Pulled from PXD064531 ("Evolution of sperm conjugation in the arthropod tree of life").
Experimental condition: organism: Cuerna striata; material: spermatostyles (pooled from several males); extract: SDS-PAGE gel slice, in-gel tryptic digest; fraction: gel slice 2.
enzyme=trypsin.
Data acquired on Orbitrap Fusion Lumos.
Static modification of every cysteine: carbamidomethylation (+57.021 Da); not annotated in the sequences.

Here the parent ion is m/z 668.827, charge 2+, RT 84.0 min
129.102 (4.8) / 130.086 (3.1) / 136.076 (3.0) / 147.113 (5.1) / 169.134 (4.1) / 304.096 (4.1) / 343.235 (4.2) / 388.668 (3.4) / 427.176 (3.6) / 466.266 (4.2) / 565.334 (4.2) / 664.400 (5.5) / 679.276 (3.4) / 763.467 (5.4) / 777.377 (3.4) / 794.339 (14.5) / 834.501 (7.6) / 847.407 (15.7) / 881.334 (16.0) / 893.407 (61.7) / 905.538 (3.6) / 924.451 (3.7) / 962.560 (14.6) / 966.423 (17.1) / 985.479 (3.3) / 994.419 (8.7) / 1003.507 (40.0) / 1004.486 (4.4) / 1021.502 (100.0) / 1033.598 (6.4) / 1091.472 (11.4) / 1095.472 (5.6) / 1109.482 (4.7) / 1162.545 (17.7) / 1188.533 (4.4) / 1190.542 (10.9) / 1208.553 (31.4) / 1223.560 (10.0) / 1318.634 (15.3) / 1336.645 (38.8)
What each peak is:
y1	147.113
y3	343.235
y7	777.377
y8	924.451
y9	1021.502
y11	1223.560
b8	881.334
b9	994.419
b10	1091.472
b11	1190.542
y1-18	129.102
y1-17	130.086
y9-17	1004.486
a9	966.423
a11	1162.545
prec	1336.645
int PFGPE(+37.95)L	679.276
Best match: LSDPFGPELPVK with a calcium ion in place of two protons (+37.947 Da); the site is not settled (0.90)
Protein match: aconitate hydratase (g.37025, A0A1B6G2I2)
Location: 297-308
Observed mass: 1335.639 Da